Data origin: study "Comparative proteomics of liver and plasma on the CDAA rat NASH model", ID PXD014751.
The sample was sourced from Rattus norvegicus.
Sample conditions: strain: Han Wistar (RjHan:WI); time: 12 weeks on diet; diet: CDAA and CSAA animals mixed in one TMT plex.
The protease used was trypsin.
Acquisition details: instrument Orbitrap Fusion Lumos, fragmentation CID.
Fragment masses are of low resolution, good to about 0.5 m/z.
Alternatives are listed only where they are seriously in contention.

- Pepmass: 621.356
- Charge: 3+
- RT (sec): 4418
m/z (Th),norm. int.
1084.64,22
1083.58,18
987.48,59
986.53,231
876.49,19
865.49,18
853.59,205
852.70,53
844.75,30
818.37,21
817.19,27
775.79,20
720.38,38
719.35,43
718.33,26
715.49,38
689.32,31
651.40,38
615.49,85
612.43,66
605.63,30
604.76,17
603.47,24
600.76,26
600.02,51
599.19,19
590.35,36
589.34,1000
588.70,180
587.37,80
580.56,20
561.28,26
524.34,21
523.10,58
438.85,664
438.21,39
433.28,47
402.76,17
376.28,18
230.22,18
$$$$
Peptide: [TMT6plex]-SSK[TMT6plex]DPAEQQGK[TMT6plex]
Confidence: 0.99
Mods: a TMT 6/10/11-plex tag on the N-terminus, a TMT 6/10/11-plex tag on K3 and a TMT 6/10/11-plex tag on K11; Calculated mass: 1861.0514 Da; Matched intensity: 39%; Bond coverage: 5 of 10; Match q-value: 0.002; Neutral mass: 1861.046 Da; Cleavage: one end was not made by the enzyme; Order taken from the database: S1-D4, P5-A6, G10-K11
Identified fragments: 433.28 [y2] | 438.85 [b4++] | 523.10 [b6++] | 561.28 [y3] | 587.37 [b7++] | 615.49 [p-H2O+++] | 651.40 [b8++] | 689.32 [y4] | 715.49 [b9++] | 876.49 [b4] | 986.53 [y7] | 987.48 [y7 M+1]